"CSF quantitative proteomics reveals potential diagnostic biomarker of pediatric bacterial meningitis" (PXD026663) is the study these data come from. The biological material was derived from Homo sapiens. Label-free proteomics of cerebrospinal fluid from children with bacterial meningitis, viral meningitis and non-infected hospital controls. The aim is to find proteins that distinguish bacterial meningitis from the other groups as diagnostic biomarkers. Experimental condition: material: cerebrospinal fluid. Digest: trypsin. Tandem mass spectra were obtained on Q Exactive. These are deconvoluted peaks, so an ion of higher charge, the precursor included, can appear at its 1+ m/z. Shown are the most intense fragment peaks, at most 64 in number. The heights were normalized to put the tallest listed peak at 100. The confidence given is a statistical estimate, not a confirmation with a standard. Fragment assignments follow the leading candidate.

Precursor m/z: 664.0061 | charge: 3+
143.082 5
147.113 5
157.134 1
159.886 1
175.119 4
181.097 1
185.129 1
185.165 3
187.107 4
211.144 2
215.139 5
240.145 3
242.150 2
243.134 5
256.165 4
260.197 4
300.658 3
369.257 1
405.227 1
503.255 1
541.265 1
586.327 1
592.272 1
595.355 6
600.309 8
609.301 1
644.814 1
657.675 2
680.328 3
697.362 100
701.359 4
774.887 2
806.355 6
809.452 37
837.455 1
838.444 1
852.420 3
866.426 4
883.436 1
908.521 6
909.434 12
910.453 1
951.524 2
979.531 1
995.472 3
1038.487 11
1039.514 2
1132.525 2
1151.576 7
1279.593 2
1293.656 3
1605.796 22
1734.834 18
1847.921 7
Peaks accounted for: none
Best match: no confident match
Observed mass: 1988.996 Da